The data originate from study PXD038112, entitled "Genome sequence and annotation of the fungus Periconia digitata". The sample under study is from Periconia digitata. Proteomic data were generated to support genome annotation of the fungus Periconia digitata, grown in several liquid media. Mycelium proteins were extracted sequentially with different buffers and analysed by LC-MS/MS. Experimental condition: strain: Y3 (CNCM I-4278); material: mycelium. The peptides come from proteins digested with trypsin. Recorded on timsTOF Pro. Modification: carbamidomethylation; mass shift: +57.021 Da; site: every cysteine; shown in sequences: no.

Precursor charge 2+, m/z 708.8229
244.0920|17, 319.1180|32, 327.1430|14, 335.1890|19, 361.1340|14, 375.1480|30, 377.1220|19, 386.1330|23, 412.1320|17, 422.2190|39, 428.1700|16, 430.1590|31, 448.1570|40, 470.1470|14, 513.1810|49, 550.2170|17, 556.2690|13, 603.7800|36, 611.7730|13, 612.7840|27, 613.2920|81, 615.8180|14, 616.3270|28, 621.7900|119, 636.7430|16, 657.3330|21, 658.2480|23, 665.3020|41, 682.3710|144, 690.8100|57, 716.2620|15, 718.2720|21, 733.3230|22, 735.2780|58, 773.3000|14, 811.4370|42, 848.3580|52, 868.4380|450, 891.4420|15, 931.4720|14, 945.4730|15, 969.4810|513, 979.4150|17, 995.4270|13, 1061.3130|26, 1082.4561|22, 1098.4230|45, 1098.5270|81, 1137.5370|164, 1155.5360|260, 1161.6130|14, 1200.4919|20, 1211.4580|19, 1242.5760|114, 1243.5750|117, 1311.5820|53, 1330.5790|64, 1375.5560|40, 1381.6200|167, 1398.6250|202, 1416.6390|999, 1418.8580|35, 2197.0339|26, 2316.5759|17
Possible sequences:
* SSSGETGELFSSTK (confidence 99%)
Modified residues: none
Elemental formula: C58H93N15O26
Calculated mass: 1415.6416 Da
Precursor error: -7.3 ppm
Intensity explained: 72%
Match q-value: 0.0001
Protein: Dipeptidyl-peptidase V (PDIGIT_LOCUS14512, A0A9W4XWS1)
Position in protein: 428-441
Precursor neutral mass: 1415.631 Da
Termini: one end was not made by the enzyme
Stretches of unproven order: G7-E8, S12-K14
Identified fragments: b_3-H2O at 244.09 | b_4 at 319.12 | y_3 at 335.19 | internal SSGE at 361.13 | internal SGET at 375.15 | y_4 at 422.22 | b_5-H2O at 430.16 | b_5 at 448.16 | y_12-H2O²⁺ at 612.78 | y_12²⁺ at 621.79 | y_13²⁺ at 665.30 | y_6 at 682.37 | b_8 at 735.28 | b_9 at 848.36 | y_8 at 868.44 | y_9 at 969.48 | b_10 at 995.43 | b_11 at 1082.46 | y_10 at 1098.53 | y_11-H2O at 1137.54 | y_11 at 1155.54 | y_12 at 1242.58 | y_12 M+1 at 1243.58 | y_13-H2O at 1311.58 | precursor at 1416.64